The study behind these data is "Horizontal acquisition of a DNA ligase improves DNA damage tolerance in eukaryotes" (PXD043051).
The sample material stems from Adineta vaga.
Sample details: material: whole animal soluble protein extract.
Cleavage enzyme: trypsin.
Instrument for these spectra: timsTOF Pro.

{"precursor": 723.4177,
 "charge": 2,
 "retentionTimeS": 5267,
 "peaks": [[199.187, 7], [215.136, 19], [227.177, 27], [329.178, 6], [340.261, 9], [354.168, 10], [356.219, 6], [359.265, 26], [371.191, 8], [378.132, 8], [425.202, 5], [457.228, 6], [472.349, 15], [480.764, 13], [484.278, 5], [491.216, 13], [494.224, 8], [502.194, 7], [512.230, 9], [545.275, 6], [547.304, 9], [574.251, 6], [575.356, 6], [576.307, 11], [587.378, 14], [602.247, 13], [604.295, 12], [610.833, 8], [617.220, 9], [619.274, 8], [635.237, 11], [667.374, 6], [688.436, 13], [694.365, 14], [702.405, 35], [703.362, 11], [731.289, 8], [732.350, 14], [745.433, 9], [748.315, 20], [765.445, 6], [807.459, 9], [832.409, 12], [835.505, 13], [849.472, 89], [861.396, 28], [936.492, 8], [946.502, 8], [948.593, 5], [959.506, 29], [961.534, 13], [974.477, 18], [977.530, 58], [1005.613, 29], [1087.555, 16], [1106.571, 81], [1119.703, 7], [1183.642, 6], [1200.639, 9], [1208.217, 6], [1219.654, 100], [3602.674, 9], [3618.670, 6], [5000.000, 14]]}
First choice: LILEQFDDLLVK
Confidence: 0.99
Modified residues: none; Bond coverage: 9 of 11; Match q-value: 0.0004; Measured neutral mass: 1444.821 Da; Order not shown by the fragments: V11-K12
Marked peaks:
- y3, 359.265
- y4, 472.349
- y5, 587.378
- y6, 702.405
- y7, 849.472
- y8, 977.530
- y9, 1106.571
- y10, 1219.654
- b2, 227.177
- b3, 340.261
- b8, 974.477
- b9, 1087.555
- b10, 1200.639
- y8-H2O, 959.506
- y8-NH3²⁺, 480.764
- y9-NH3²⁺, 545.275
- b10-NH3, 1183.642
- internal-ILE, 356.219
- internal-LEQ, 371.191
- internal-FDD, 378.132
- internal-DDLL, 457.228
- internal-ILEQ, 484.278
- internal-FDDL, 491.216